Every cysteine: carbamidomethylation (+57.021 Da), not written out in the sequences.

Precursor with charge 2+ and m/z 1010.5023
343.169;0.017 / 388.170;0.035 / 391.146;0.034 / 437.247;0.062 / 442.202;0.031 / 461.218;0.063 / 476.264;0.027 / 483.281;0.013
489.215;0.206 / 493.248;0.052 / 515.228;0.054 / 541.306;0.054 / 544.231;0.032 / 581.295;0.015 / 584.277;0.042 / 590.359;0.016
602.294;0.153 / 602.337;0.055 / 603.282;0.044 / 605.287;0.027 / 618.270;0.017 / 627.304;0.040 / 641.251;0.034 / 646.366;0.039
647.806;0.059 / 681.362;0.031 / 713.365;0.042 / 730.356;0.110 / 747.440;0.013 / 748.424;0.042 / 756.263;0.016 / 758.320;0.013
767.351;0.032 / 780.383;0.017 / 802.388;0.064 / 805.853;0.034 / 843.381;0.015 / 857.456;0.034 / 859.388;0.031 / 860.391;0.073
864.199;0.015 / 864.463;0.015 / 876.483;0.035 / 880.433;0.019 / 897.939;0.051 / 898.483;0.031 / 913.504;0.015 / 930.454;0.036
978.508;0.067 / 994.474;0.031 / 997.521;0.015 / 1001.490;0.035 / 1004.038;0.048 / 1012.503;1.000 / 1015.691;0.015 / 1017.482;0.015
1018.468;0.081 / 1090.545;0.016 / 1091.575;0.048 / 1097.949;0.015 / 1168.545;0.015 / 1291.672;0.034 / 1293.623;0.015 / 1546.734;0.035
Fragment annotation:
- y4, 476.264
- y6, 646.366
- b4, 489.215
- b5, 602.294
- b6, 730.356
- b7, 859.388
- b9, 1017.482
- y8-H2O, 857.456
- b5-H2O, 584.277
- a4, 461.218
- precursor-CH4SO^2, 978.508
- precursor-H2O^2, 1001.490
Interpretation: M[+15.9949]QNVIQEASQQTGLSLEK
Reliability: 90%
PTMs: oxidation on M1; Elemental formula: C83H142N24O32S; Monoisotopic mass: 2018.9943 Da; Matched intensity: 24%; Cleavages seen: 7 of 17; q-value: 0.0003; Measured neutral mass: 2018.990 Da; Stretches of unproven order: M1-V4, A8-S9, Q10-T12, G13-L14, S15-K18

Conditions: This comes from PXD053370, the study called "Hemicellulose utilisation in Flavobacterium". Sample: Flavobacterium sp. F52. Sample details: strain: DSM2064 (UW101); material: whole cells; medium: minimal A medium with xyloglucan. The protease used was trypsin. Spectrometer: Orbitrap Fusion.